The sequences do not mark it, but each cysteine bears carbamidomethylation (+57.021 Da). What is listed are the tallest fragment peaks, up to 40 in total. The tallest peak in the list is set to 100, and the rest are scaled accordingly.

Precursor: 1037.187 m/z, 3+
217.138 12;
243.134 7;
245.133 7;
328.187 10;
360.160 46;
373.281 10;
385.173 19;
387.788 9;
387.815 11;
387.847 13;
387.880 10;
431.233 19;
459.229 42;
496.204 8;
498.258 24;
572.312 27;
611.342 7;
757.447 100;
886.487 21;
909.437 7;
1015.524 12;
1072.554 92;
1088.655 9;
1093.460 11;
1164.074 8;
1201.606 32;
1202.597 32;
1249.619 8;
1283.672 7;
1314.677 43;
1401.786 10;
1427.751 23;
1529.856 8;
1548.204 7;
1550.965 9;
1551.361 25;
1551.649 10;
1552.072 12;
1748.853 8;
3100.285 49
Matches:
* MLDVISSYSDEVTELLLEGEEPSAELIK - 90%
Modified residues: none | Formula: C136H221N29O51S | Cleavages seen: 13 of 27 | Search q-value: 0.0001 | Observed mass: 3108.539 Da | Order not fixed by the main ion series: M1-L2, S6-Y8, S9-L15, P22-E25, L26-K28
Fragment assignments: 757.447 y7, 1072.554 y10, 360.160 b3, 1314.677 y12, 459.229 b4, 1201.606 y11, 572.312 b5, 498.258 int(PSAEL), 1427.751 y13, 886.487 y8, 385.173 int(EPSA), 431.233 a4, 1015.524 y9, 217.138 a2, 373.281 y3, 328.187 int(LDV), 245.133 b2, 243.134 int(EL), 909.437 b8, 611.342 int(PSAELI)

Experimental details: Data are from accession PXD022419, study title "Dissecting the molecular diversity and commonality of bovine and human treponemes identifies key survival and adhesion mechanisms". The sample: organism: Treponema phagedenis; material: cell pellet. Enzymatic digestion was performed using trypsin. Recorded on Q Exactive.